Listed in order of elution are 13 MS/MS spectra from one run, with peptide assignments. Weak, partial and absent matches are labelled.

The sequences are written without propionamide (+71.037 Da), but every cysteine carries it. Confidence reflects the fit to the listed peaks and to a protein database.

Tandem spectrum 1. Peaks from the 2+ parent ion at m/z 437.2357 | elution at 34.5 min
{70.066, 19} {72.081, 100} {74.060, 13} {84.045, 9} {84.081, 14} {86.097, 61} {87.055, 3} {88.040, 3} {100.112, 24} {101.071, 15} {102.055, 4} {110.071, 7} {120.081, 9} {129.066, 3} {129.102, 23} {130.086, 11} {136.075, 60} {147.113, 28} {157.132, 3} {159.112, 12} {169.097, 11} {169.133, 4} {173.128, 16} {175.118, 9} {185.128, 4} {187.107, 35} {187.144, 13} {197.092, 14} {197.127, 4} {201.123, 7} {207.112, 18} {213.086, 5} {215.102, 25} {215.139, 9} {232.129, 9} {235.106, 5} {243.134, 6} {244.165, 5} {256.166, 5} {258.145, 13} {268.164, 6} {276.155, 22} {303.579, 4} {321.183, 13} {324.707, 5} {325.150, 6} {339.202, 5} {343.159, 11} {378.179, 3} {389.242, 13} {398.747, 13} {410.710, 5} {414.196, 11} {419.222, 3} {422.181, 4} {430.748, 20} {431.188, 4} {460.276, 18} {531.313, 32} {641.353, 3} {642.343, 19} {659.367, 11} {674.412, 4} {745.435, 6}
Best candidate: (fo)-SVQAAIEK
Conf.: 0.85
Modified residues: formylation on the N-terminus | Mass error: -4.0 ppm | Intensity explained: 61% | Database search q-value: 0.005
Assigned peaks: 147.113 is y1 | 276.155 is y2 | 389.242 is y3 | 460.276 is y4 | 531.313 is y5 | 659.367 is y6 | 215.102 is b2 | 343.159 is b3 | 414.196 is b4 | 129.102 is y1-H2O | 130.086 is y1-NH3 | 258.145 is y2-H2O | 642.343 is y6-NH3 | 321.183 is y6-H2O^2+ | 197.092 is b2-H2O | 325.150 is b3-H2O | 88.040 is a1 | 187.107 is a2 | 157.132 is int(AI-CO) | 185.128 is int(AI) | 215.139 is int(IE-CO) | 243.134 is int(IE) | 256.166 is int(AAI) | 72.081 is imm. V | 84.045 is imm. E-H2O | 84.081 is imm. K-NH3 | 86.097 is imm. L/I | 101.071 is imm. Q | 102.055 is imm. E

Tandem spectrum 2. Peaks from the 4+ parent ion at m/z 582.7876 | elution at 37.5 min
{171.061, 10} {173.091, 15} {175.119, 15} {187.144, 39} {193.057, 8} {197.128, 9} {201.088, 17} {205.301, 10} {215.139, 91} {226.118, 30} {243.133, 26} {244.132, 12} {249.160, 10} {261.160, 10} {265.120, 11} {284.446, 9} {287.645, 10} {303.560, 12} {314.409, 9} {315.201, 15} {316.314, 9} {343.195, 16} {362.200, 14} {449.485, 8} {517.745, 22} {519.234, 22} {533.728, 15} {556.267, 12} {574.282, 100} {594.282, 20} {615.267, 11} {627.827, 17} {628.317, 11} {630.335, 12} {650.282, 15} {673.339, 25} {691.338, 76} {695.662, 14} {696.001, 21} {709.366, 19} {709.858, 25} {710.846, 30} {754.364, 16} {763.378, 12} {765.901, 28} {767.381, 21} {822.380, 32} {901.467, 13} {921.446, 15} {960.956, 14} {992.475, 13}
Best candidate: LEYGDNAEKYNKDLVPDNTK as its M+2 isotope
Conf.: 0.90
Modified residues: none | Intensity explained: 32% | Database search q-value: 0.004
Assigned peaks: 362.200 is y3 | 574.282 is y5 | 287.645 is y5^2+ | 673.339 is y6 | 901.467 is y8 | 960.956 is y17^2+ | 243.133 is b2 | 173.091 is y3-NH3^2+ | 556.267 is y5-H2O | 709.366 is y12-NH3^2+ | 215.139 is a2

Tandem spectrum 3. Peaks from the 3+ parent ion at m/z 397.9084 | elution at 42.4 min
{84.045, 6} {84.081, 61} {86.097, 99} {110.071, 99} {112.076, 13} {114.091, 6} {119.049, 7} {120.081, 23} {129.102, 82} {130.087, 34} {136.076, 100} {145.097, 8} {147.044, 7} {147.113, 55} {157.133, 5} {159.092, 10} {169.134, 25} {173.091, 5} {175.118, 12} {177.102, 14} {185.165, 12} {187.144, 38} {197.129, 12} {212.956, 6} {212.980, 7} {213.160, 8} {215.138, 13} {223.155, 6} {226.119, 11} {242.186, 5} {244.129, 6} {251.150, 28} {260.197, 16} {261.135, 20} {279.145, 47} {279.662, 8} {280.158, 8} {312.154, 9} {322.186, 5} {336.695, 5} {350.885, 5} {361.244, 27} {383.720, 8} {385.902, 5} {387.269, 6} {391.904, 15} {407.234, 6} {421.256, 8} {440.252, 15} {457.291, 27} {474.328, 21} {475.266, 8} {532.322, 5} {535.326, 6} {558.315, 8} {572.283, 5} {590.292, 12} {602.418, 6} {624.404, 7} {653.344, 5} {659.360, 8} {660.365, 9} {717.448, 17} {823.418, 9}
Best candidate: (fo)-IHPVDKLTIK
Conf.: 0.85
Modified residues: formylation on the N-terminus | Mass error: +0.9 ppm | Intensity explained: 68% | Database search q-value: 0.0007
Assigned peaks: 147.113 is y1 | 260.197 is y2 | 361.244 is y3 | 474.328 is y4 | 602.418 is y5 | 717.448 is y6 | 457.291 is y8^2+ | 279.145 is b2 | 475.266 is b4 | 590.292 is b5 | 129.102 is y1-H2O | 130.087 is y1-NH3 | 242.186 is y2-H2O | 261.135 is b2-H2O | 572.283 is b5-H2O | 407.234 is b7-H2O^2+ | 114.091 is a1 | 251.150 is a2 | 391.904 is parent-H2O^3+ | 169.134 is int(PV-CO) | 187.144 is int(LT-CO) | 197.129 is int(PV) | 215.138 is int(LT) | 244.129 is int(DK) | 312.154 is int(PVD) | 440.252 is int(PVDK) | 84.081 is imm. K-NH3 | 86.097 is imm. L/I | 110.071 is imm. H

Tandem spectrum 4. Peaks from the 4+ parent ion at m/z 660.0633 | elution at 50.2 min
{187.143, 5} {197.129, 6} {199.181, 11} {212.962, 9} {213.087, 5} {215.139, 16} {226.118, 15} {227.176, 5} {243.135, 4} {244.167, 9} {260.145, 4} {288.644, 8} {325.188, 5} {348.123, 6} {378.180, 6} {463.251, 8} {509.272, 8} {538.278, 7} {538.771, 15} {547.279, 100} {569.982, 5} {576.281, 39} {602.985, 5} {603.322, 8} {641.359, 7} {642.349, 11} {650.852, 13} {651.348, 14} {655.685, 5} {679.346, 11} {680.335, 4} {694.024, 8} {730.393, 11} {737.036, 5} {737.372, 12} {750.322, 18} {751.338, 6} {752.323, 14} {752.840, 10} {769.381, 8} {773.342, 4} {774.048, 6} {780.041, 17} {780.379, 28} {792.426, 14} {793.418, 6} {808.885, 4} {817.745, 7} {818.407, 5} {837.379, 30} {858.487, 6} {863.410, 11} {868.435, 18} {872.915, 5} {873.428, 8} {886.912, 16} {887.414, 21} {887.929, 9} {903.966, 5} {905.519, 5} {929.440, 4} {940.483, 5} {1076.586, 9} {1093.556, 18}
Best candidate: KPPDADGCLHADPDLGVLCPTGCK as its M+2 isotope
Conf.: 0.90
Modified residues: only the fixed ones | Intensity explained: 24% | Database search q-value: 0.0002
Assigned peaks: 378.180 is y3 | 576.281 is y5 | 288.644 is y5^2+ | 750.322 is y6 | 863.410 is y7 | 509.272 is b5 | 752.323 is b14^2+ | 808.885 is b15^2+ | 837.379 is b16^2+ | 886.912 is b17^2+ | 887.414 is b17^2+ isotope

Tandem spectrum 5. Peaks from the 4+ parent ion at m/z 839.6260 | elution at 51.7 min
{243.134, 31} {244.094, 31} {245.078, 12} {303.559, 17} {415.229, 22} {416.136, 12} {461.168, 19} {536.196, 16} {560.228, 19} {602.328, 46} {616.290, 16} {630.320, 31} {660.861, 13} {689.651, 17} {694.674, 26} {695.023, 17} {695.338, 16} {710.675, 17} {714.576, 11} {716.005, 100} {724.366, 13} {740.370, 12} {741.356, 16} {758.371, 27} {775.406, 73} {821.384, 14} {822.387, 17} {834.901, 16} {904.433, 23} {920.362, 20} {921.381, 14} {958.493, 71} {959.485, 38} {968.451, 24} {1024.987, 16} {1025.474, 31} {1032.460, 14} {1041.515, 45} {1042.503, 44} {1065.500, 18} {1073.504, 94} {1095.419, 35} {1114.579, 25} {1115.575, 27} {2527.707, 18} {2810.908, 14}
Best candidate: IEFDNDADPSSESKEDQWM(ox)GVTVQSQGPGGK as its M+1 isotope
Conf.: 0.75
Lower-ranked matches: IEFDNDADPSSESKEDQW(ox)MGVTVQSQGPGGK as its M+1 isotope [0.10]
Assigned peaks (top candidate): 415.229 is y5 | 630.320 is y7 | 758.371 is y8 | 958.493 is y10 | 1114.579 is y12 | 243.134 is b2 | 920.362 is b8 | 740.370 is y8-H2O | 741.356 is y8-NH3 | 1073.504 is y20-H2O^2+ | 616.290 is int(PSSESK) | 1115.575 is y12 isotope

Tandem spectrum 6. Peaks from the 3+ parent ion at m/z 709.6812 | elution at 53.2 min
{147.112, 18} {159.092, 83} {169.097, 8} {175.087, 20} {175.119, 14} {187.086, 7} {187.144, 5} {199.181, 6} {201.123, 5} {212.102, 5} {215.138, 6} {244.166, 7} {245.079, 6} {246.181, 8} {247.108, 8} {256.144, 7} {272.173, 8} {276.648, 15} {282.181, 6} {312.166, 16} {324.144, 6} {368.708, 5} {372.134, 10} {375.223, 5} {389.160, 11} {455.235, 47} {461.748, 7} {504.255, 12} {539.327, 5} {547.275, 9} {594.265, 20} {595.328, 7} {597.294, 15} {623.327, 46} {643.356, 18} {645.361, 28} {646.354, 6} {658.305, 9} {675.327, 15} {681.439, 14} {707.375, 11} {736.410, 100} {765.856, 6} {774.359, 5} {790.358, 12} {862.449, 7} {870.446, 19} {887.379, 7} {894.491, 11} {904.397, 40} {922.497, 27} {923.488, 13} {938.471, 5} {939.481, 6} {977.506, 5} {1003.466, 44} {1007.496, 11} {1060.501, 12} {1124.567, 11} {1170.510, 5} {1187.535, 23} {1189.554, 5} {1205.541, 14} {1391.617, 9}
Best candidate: RSPNPALWW(ox)VNDQGDEVK
Conf.: 0.75
Assigned peaks: 147.112 is y1 | 246.181 is y2 | 375.223 is y3 | 547.275 is y5 | 675.327 is y6 | 790.358 is y7 | 904.397 is y8 | 1003.466 is y9 | 1205.541 is y10 | 1391.617 is y11 | 455.235 is b4 | 276.648 is b5^2+ | 623.327 is b6 | 312.166 is b6^2+ | 736.410 is b7 | 368.708 is b7^2+ | 922.497 is b8 | 461.748 is b8^2+ | 1124.567 is b9 | 658.305 is y6-NH3 | 887.379 is y8-NH3 | 1187.535 is y10-H2O | 594.265 is y10-H2O^2+ | 595.328 is a6 | 894.491 is a8 | 169.097 is int(PA) | 212.102 is int(PN) | 282.181 is int(PAL) | 389.160 is int(WW(ox)) | 159.092 is imm. W

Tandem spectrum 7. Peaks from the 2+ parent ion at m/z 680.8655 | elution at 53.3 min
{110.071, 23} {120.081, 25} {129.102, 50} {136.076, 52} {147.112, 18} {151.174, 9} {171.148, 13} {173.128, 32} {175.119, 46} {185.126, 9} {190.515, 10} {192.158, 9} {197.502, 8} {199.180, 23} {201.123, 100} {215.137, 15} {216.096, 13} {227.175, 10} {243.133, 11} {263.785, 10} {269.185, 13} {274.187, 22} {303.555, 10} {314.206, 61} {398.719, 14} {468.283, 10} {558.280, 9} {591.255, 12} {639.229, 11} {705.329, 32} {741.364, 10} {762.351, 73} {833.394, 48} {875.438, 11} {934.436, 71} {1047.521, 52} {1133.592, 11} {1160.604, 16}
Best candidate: SLIITAGPW(diox)TNR
Conf.: 0.85
Modified residues: dioxidation on W9 | Mass error: +1.3 ppm | Intensity explained: 62% | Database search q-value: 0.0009
Assigned peaks: 175.119 is y1 | 705.329 is y5 | 762.351 is y6 | 833.394 is y7 | 934.436 is y8 | 1047.521 is y9 | 1160.604 is y10 | 201.123 is b2 | 314.206 is b3 | 591.255 is y4-NH3 | 173.128 is a2 | 199.180 is int(LI-CO) | 215.137 is int(IT) | 216.096 is int(TN) | 227.175 is int(LI)

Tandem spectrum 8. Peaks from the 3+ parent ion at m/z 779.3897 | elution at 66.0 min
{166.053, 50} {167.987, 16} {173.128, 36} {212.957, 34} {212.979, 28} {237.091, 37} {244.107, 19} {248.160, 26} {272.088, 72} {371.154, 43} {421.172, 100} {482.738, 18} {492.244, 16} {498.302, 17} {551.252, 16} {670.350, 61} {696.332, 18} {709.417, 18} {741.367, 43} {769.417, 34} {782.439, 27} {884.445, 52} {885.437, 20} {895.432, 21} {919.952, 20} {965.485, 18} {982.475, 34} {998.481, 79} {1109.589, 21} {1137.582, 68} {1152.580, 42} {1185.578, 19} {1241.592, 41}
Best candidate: (fo)-DQVKPIADSLGWNDVGDHLTK
Conf.: 0.85
Modified residues: formylation on the N-terminus | Mass error: +1.2 ppm | Intensity explained: 46% | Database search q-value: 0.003
Assigned peaks: 248.160 is y2 | 498.302 is y4 | 670.350 is y6 | 769.417 is y7 | 884.445 is y8 | 998.481 is y9 | 1241.592 is y11 | 272.088 is b2 | 371.154 is b3 | 982.475 is b9 | 1152.580 is b11 | 482.738 is b9-H2O^2+ | 244.107 is int(GW)

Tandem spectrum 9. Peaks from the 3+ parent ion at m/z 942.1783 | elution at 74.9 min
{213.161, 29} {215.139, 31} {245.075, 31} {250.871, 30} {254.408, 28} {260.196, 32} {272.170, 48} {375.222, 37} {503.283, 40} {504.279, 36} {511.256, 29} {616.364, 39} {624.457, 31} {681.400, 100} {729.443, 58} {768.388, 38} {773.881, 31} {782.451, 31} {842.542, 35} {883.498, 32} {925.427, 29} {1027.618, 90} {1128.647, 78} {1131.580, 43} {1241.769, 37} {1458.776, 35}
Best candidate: RGPTGVITTTM(ox)TDSFLTGQILLQDLK as its M+2 isotope
Conf.: 0.90
Modified residues: oxidation on M11 | Intensity explained: 66% | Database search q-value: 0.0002
Assigned peaks: 260.196 is y2 | 375.222 is y3 | 503.283 is y4 | 616.364 is y5 | 729.443 is y6 | 842.542 is y7 | 1027.618 is y9 | 1128.647 is y10 | 1241.769 is y11 | 681.400 is b7 | 782.451 is b8 | 883.498 is b9 | 1131.580 is b11 | 213.161 is int(VI) | 215.139 is int(IT)

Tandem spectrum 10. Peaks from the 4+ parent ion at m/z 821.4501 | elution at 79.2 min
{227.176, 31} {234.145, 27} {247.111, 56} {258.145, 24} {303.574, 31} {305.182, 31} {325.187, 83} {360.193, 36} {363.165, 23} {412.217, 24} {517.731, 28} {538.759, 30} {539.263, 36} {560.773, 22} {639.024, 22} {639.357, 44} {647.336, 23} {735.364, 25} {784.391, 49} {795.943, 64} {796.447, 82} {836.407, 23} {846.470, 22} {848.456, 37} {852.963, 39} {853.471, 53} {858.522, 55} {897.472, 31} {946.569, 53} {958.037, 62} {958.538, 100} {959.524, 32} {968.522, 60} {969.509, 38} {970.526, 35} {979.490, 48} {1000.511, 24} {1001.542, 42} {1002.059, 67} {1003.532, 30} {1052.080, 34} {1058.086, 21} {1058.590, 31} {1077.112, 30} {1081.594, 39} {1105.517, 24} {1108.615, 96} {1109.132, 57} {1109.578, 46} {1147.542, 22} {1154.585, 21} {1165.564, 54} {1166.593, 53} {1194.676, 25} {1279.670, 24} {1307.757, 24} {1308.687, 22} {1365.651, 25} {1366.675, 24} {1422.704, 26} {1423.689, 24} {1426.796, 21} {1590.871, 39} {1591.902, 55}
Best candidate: LLGTQHGEGNSALSPLNPGELLIALHNIDSAK as its M+3 isotope
Conf.: 0.90
Modified residues: none | Intensity explained: 51% | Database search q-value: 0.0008
Assigned peaks: 305.182 is y3 | 647.336 is y6 | 784.391 is y7 | 897.472 is y8 | 968.522 is y9 | 1081.594 is y10 | 1194.676 is y11 | 1307.757 is y12 | 1590.871 is y15 | 795.943 is y15^2+ | 852.963 is y16^2+ | 958.037 is y18^2+ | 639.024 is y18^3+ | 1001.542 is y19^2+ | 1058.086 is y20^2+ | 796.447 is y23^3+ | 227.176 is b2 | 836.407 is b8 | 1165.564 is b12 | 1365.651 is b14 | 258.145 is y5-H2O^2+ | 538.759 is b11-H2O^2+ | 1147.542 is b12-H2O | 1308.687 is b26-NH3^2+ | 325.187 is int(PLN) | 412.217 is int(SPLN) | 539.263 is b11-H2O^2+ isotope | 639.357 is y18^3+ isotope | 853.471 is y16^2+ isotope | 958.538 is y18^2+ isotope | 1058.590 is y20^2+ isotope

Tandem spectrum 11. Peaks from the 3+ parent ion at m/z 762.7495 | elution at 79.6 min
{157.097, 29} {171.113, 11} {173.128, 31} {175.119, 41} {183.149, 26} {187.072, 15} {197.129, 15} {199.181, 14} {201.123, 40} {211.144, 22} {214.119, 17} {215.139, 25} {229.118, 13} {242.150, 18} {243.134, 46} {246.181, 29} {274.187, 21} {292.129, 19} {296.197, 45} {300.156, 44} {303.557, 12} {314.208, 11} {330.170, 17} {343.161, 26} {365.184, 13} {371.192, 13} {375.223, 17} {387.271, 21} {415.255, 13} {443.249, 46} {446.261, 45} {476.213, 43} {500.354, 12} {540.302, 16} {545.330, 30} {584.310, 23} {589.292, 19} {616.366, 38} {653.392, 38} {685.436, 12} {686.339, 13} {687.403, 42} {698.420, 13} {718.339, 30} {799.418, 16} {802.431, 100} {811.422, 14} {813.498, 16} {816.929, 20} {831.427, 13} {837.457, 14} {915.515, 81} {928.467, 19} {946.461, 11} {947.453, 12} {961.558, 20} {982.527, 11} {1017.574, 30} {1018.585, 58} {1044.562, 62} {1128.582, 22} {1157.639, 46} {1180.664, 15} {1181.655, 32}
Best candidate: LSLEPLPSYQLELDAAVAEVK as its M+1 isotope
Conf.: 0.99
Modified residues: none | Intensity explained: 65% | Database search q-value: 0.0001
Assigned peaks: 246.181 is y2 | 375.223 is y3 | 446.261 is y4 | 545.330 is y5 | 616.366 is y6 | 687.403 is y7 | 802.431 is y8 | 915.515 is y9 | 1044.562 is y10 | 1157.639 is y11 | 816.929 is y15^2+ | 201.123 is b2 | 314.208 is b3 | 443.249 is b4 | 540.302 is b5 | 653.392 is b6 | 1128.582 is b10 | 296.197 is b3-H2O | 982.527 is b9-H2O | 173.128 is a2 | 415.255 is a4 | 171.113 is int(AV) | 183.149 is int(PL-CO) | 187.072 is int(DA) | 211.144 is int(PL) | 215.139 is int(LE-CO) | 229.118 is int(LD) | 242.150 is int(QL) | 243.134 is int(LE) | 292.129 is int(YQ) | 300.156 is int(LDA) | 371.192 is int(QLE) | 476.213 is int(PSYQ) | 718.339 is int(PSYQLE)

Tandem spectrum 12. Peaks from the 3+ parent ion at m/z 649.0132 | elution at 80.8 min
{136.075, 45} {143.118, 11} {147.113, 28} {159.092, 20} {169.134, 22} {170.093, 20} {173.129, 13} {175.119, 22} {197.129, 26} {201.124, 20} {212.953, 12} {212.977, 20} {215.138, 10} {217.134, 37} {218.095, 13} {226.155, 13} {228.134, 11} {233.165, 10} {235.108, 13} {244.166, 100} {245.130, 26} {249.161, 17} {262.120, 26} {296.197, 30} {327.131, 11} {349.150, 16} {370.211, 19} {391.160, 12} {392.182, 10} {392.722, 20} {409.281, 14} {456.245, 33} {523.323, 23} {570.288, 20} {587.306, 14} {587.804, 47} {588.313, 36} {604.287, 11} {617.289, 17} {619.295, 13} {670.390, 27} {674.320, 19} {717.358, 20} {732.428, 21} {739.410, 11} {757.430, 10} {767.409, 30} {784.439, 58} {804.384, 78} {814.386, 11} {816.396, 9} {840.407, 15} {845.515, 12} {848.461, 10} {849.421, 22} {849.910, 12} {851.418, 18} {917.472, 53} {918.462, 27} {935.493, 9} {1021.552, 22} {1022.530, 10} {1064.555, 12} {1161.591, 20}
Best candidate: PVVLNFNPFISFNPDPK
Conf.: 0.99
Modified residues: none | Mass error: +1.7 ppm | Intensity explained: 54% | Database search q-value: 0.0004
Assigned peaks: 147.113 is y1 | 244.166 is y2 | 456.245 is y4 | 570.288 is y5 | 717.358 is y6 | 804.384 is y7 | 917.472 is y8 | 1161.591 is y10 | 197.129 is b2 | 296.197 is b3 | 409.281 is b4 | 523.323 is b5 | 670.390 is b6 | 784.439 is b7 | 226.155 is y2-H2O | 767.409 is b7-NH3 | 169.134 is a2 | 173.129 is int(IS-CO) | 201.124 is int(IS) | 217.134 is int(PF-CO) | 228.134 is int(LN) | 235.108 is int(SF) | 245.130 is int(PF) | 262.120 is int(NF) | 327.131 is int(NPD) | 349.150 is int(SFN)

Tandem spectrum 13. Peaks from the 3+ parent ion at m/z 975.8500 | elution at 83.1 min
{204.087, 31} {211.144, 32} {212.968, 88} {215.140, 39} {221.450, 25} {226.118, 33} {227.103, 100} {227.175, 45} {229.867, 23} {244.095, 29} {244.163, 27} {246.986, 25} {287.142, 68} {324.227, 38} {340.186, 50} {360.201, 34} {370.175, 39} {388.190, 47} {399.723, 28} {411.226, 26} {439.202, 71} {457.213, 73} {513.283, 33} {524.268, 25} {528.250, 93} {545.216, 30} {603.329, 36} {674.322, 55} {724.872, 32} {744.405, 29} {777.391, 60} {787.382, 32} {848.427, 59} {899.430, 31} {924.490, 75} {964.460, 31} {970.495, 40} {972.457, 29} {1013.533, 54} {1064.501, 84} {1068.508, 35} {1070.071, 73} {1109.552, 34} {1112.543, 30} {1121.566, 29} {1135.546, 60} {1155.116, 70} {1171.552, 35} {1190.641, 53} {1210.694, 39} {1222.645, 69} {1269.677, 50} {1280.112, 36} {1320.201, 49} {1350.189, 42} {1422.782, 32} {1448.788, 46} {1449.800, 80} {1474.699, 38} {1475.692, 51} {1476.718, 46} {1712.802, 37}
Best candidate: LIPLLLSGFHDEIPEIASEASSLWER as its M+3 isotope
Conf.: 0.90
Modified residues: none | Intensity explained: 21% | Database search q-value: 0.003
Assigned peaks: 603.329 is y4 | 777.391 is y6 | 848.427 is y7 | 1064.501 is y9 | 1135.546 is y10 | 1474.699 is y13 | 227.175 is b2 | 324.227 is b3 | 1448.788 is b13 | 1449.800 is b13 isotope | 1475.692 is y13 isotope

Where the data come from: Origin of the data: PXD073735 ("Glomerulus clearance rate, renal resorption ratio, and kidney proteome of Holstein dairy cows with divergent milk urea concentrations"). Taxonomy: Bos taurus. Enzyme: trypsin. Recorded on Q Exactive HF.